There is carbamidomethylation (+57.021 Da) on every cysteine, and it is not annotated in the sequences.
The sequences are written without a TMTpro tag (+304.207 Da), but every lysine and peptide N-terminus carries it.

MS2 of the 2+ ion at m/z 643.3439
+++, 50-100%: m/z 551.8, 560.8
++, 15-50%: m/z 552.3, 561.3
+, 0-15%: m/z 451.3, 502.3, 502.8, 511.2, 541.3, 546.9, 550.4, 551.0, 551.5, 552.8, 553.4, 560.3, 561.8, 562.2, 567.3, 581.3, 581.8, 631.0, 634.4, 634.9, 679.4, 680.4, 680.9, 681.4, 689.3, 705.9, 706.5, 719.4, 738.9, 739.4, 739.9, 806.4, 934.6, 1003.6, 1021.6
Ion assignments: 567.3 -> y5, 634.4 -> precursor-H2O++, 680.4 -> y6, 719.4 -> b3, 1003.6 -> b6-H2O, 1021.6 -> b6
Peptide candidates:
1. DWLSQSVF - 0.90
Elemental formula: C54[13C]7H89N11[15N]2O17 | Theoretical neutral mass: 1284.6675 Da | Share of listed intensity explained: 5% | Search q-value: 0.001 | Residues whose order the peaks leave open: D1-W2, S4-S6, V7-F8

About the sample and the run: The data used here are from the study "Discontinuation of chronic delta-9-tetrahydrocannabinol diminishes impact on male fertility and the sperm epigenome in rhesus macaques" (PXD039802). Organism(s): Macaca mulatta. Recorded for this sample: run type: fraction series; material: seminal fluid; mixed conditions: pre-THC, moderate THC, heavy THC and post-discontinuation samples plus pooled reference. Proteolysis was carried out with trypsin. Measurements were performed with Orbitrap Fusion as the instrument. The fragment scans are low resolution (about ±0.5 m/z).